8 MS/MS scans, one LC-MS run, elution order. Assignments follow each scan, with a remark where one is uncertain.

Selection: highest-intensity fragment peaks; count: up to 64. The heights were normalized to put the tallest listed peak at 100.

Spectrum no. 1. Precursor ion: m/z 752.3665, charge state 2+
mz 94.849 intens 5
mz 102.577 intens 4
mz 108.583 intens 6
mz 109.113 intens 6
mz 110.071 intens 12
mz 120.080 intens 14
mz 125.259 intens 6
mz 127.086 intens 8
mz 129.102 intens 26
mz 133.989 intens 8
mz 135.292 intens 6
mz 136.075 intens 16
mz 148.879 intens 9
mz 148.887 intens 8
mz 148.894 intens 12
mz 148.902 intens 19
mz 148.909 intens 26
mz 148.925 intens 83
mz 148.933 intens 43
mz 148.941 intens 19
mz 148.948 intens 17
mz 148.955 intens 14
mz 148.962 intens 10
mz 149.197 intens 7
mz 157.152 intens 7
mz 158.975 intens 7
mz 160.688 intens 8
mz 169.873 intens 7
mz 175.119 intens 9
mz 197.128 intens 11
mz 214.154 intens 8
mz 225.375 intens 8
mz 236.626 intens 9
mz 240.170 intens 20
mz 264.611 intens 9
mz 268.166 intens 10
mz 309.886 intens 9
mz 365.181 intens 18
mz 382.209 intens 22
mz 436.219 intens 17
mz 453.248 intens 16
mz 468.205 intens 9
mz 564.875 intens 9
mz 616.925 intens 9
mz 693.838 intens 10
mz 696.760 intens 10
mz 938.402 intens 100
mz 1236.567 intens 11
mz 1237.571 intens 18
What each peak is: 175.12 y1, 938.40 y7, 1236.57 y10, 268.17 b2, 382.21 b3, 453.25 b4, 365.18 b3-17, 436.22 b4-17, 127.09 a1, 240.17 a2, 136.08 imm Y
ID: (+26)-QLNALPQMDYER, probability 0.40
Observed mass: 1502.718 Da

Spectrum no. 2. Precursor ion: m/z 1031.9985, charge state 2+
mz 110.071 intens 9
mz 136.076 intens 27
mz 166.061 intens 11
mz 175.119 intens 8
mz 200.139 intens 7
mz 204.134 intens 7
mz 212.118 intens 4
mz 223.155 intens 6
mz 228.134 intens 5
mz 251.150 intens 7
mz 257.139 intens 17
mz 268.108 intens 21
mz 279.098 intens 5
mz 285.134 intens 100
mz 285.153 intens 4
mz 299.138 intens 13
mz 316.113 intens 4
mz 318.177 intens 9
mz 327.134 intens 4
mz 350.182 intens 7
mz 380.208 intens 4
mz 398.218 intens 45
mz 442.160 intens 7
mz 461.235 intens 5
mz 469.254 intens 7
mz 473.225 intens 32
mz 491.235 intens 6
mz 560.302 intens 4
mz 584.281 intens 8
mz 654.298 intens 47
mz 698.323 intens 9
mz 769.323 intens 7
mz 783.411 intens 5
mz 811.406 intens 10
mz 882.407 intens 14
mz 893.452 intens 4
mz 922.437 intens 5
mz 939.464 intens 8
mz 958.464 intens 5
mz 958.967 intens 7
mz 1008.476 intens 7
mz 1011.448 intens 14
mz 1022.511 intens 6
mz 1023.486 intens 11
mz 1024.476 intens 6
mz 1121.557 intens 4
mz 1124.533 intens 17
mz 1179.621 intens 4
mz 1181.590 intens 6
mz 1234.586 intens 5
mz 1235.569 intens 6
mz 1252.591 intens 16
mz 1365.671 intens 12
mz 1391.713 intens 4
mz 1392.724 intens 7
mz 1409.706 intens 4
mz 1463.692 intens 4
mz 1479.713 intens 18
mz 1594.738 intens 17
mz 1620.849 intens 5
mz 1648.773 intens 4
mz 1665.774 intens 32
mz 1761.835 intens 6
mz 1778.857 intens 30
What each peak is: 175.12 y1, 491.24 y3, 654.30 y4, 769.32 y5, 882.41 y6, 1011.45 y7, 1124.53 y8, 1252.59 y9, 1365.67 y10, 1479.71 y11, 1594.74 y12, 1665.77 y13, 1778.86 y14, 958.46 y15^2+, 285.13 b2, 398.22 b3, 469.25 b4, 584.28 b5, 698.32 b6, 811.41 b7, 939.46 b8, 1181.59 b10, 1409.71 b12, 473.23 y3-18, 1234.59 y9-18, 1235.57 y9-17, 1761.84 y14-17, 380.21 b3-18, 922.44 b8-17, 461.24 b8-18^2+, 257.14 a2, 783.41 a7, 1023.49 p-17^2+, 200.14 int. NL-28, 223.16 int. HL-28, 228.13 int. NL, 251.15 int. HL, 279.10 int. DY, 110.07 imm H, 136.08 imm Y, 958.97 y15^2+ isotope
ID: FHLADNLQLELDYW(ox)NR, probability 0.75
Observed mass: 2061.982 Da

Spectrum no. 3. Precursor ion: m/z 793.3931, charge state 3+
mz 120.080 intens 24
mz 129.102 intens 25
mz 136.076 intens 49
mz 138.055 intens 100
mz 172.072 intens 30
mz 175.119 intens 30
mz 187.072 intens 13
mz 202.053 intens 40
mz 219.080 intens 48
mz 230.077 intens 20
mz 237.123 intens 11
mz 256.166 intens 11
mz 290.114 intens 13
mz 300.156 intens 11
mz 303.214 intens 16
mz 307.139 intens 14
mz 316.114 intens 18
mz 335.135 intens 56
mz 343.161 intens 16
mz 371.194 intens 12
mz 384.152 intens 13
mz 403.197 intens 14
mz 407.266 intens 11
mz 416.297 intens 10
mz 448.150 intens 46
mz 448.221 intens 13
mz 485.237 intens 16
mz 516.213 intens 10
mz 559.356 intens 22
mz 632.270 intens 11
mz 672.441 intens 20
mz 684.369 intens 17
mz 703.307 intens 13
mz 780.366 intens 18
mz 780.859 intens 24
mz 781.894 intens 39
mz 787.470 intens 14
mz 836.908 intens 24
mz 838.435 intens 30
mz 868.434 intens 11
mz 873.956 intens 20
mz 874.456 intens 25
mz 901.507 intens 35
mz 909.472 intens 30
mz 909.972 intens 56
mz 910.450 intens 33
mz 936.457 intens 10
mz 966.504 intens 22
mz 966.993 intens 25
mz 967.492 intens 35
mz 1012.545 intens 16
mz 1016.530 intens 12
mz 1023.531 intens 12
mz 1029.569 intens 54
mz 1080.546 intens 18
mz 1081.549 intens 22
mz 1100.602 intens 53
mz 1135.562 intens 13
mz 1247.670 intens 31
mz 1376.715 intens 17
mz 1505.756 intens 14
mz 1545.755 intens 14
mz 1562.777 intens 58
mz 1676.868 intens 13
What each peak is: 175.12 y1, 303.21 y2, 416.30 y3, 559.36 y4, 672.44 y5, 787.47 y6, 901.51 y7, 1029.57 y8, 1100.60 y9, 1247.67 y10, 1376.72 y11, 1505.76 y12, 1562.78 y13, 781.89 y13^2+, 838.44 y14^2+, 873.96 y15^2+, 909.47 y16^2+, 1023.53 y18^2+, 1080.55 y19^2+, 219.08 b2, 448.15 b4, 632.27 b6, 703.31 b7, 1012.55 y8-17, 1545.76 y13-17, 384.15 b4-64, 187.07 int. GE, 230.08 int. ND, 256.17 int. IAA, 300.16 int. DIA, 316.11 int. GEE, 343.16 int. NDI, 371.19 int. DIAA, 120.08 imm F, 874.46 y15^2+ isotope, 909.97 y16^2+ isotope
ID: AM(ox)NDIAAIGEEFAQNDIE(me)LKR, probability 0.90
Mods: oxidation on M2 and methylation on E18; Explained intensity: 57%; Backbone bonds with an ion: 19 of 20; Observed mass: 2377.157 Da

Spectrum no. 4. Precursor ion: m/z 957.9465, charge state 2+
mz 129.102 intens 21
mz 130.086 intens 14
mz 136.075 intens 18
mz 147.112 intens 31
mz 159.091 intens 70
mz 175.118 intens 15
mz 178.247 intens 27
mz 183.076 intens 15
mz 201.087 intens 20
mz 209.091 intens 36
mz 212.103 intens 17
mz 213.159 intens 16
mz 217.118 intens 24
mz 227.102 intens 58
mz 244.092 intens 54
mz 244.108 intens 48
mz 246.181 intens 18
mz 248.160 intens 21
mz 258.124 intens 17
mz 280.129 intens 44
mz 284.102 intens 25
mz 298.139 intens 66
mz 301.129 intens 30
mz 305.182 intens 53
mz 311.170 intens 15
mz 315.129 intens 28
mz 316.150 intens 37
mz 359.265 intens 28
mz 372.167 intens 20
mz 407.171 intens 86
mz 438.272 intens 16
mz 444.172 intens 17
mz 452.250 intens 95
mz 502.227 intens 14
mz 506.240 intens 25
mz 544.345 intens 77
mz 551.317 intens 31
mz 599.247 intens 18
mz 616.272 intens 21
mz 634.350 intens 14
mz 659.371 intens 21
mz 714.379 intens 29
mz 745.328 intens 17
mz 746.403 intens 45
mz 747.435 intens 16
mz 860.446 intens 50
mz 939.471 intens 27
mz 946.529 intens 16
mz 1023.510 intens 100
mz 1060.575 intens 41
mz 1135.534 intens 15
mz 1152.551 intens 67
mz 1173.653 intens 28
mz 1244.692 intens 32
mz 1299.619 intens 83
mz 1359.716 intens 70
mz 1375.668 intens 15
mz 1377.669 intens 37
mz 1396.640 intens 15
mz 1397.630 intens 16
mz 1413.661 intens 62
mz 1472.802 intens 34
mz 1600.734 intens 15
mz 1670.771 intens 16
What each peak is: 147.11 y1, 246.18 y2, 359.27 y3, 544.35 y5, 659.37 y6, 746.40 y7, 860.45 y8, 1023.51 y9, 1152.55 y10, 1299.62 y11, 1413.66 y12, 1670.77 y14, 316.15 b3, 502.23 b4, 616.27 b5, 129.10 y1-18, 130.09 y1-17, 1135.53 y10-17, 1396.64 y12-17, 227.10 b2-18, 298.14 b3-18, 599.25 b5-17, 745.33 b6-18, 217.12 a2, 213.16 int. LV, 258.12 int. AW, 301.13 int. WN, 372.17 int. AWN, 136.08 imm Y, 159.09 imm W
ID: (ac)-TTAWNFEYNSDGQLVK, probability 0.85
Mods: acetylation on the N-terminus; Explained intensity: 50%; Backbone bonds with an ion: 13 of 15; Observed mass: 1913.878 Da

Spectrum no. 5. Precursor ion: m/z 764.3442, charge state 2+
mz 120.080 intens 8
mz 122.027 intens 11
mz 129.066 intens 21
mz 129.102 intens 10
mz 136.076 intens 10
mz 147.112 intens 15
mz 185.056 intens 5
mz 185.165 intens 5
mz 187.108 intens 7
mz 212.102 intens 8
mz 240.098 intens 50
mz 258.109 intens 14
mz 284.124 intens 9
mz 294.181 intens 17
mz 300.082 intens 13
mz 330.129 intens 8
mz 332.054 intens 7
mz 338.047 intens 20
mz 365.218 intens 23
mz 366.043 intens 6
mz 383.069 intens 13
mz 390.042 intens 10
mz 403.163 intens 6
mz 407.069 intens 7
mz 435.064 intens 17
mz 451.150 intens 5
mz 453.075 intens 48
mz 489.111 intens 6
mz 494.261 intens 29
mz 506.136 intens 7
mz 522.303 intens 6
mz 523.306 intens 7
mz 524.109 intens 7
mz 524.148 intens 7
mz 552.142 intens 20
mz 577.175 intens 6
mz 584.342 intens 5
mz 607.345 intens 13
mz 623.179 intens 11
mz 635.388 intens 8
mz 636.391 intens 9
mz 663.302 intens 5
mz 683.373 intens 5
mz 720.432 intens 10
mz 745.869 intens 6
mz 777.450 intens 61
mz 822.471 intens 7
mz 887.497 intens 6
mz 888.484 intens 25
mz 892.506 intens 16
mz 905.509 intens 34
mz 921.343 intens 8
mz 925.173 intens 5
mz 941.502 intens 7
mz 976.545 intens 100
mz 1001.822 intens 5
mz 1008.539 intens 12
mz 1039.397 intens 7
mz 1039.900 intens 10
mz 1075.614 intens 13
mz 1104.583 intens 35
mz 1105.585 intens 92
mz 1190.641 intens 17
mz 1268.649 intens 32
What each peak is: 147.11 y1, 294.18 y2, 365.22 y3, 494.26 y4, 607.35 y5, 720.43 y6, 777.45 y7, 905.51 y8, 976.55 y9, 1075.61 y10, 1190.64 y11, 338.05 b2, 453.08 b3, 552.14 b4, 623.18 b5, 921.34 b8, 129.10 y1-18, 887.50 y8-18, 888.48 y8-17, 435.06 b3-18, 524.15 a4, 330.13 int. DDV, 120.08 imm F
ID: C(cys)DDVAQGLIEAFK, probability 0.85
Mods: cysteinylation on C1; Explained intensity: 50%; Backbone bonds with an ion: 11 of 12; Species: Prevotella intermedia; Observed mass: 1526.674 Da

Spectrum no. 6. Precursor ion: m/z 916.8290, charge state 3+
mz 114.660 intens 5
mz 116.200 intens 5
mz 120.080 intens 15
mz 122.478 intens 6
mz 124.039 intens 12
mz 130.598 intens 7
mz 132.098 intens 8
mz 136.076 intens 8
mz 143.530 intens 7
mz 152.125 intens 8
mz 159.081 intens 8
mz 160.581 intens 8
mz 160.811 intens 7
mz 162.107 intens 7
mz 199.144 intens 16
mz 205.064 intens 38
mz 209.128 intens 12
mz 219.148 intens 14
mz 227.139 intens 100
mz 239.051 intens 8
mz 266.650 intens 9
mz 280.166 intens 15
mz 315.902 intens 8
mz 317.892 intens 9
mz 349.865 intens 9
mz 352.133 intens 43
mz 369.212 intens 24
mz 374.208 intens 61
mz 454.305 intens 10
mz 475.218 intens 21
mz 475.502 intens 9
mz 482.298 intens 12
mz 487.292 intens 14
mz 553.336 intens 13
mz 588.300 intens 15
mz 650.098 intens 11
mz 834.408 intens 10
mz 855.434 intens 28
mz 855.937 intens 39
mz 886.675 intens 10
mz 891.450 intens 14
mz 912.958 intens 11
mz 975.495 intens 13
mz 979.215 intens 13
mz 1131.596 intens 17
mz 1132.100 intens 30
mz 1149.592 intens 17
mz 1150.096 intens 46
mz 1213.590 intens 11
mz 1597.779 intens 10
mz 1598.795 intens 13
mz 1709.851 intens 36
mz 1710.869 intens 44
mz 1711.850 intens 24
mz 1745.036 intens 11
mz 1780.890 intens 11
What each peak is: 975.50 y9, 1213.59 y11, 1709.85 y16, 855.43 y16^2+, 1780.89 y17, 1131.60 y22^2+, 227.14 b2, 374.21 b3, 487.29 b4, 209.13 b2-18, 199.14 a2, 369.21 int. PSLA, 482.30 int. PSLAL, 553.34 int. PSLALA, 120.08 imm F, 855.94 y16^2+ isotope, 1132.10 y22^2+ isotope, 1710.87 y16 isotope
ID: (ac)-LAFLPSLALAPQGTITHFGSHVEATK, probability 0.35
Observed mass: 2747.465 Da

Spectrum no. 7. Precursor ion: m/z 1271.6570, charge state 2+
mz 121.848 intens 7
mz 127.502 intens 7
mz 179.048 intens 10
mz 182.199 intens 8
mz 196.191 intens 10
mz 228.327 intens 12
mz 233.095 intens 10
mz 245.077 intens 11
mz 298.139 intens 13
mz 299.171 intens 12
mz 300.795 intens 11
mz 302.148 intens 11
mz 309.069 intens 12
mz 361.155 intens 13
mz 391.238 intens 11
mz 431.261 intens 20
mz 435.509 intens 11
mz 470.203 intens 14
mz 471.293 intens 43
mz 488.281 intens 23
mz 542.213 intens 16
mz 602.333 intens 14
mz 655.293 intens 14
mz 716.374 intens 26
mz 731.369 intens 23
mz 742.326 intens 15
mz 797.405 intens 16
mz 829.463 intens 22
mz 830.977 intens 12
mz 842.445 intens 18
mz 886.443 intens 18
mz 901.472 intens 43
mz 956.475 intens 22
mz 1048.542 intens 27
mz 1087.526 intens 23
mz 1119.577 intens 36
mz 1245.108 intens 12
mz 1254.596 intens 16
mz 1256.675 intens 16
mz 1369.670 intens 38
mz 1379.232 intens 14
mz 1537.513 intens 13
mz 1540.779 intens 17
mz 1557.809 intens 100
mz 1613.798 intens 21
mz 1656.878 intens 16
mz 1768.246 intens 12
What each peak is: 471.29 y5, 602.33 y6, 716.37 y7, 829.46 y8, 1256.68 y12, 1557.81 y15, 1656.88 y16, 886.44 b9, 1540.78 y15-17, 797.41 b8-18, 299.17 int. QIG, 302.15 int. PGF, 361.16 int. TMQ
ID: GVTMQIGQAVPGFNEALLNMPVGAK, probability 0.90
Mods: none; Explained intensity: 36%; Backbone bonds with an ion: 7 of 24; Observed mass: 2541.299 Da

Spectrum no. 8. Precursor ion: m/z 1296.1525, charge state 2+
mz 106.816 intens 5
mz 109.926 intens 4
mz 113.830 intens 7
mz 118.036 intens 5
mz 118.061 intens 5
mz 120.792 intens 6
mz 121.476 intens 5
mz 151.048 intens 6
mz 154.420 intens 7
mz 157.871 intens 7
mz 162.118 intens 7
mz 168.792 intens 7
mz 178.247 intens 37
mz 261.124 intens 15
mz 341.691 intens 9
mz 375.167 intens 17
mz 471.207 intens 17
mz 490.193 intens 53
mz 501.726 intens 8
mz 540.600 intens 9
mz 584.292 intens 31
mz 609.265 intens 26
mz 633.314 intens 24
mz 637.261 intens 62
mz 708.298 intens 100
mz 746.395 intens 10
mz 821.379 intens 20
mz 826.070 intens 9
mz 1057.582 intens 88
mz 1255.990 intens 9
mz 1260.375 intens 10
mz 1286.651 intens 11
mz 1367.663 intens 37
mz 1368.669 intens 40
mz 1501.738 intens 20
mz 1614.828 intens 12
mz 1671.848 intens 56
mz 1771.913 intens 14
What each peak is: 633.31 y5, 746.40 y6, 1057.58 y9, 1286.65 y11, 1501.74 y13, 1614.83 y14, 1671.85 y15, 261.12 b2, 375.17 b3, 490.19 b4, 637.26 b5, 708.30 b6, 821.38 b7, 609.27 a5
ID: (+26)-YANDFALVGLSQNDPTLLQC(cam)GIR, probability 0.90
Mods: an acetaldehyde adduct on the N-terminus and carbamidomethylation on C20; Explained intensity: 63%; Backbone bonds with an ion: 13 of 22; Observed mass: 2590.290 Da

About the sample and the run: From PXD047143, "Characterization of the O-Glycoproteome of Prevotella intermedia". The sample is from Prevotella intermedia ATCC 25611 = DSM 20706. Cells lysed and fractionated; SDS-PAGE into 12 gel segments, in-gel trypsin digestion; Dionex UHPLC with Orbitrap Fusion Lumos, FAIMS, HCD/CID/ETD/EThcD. Sample details: strain: ATCC 25611. Proteolysis was carried out with trypsin. Instrument | Orbitrap Fusion Lumos.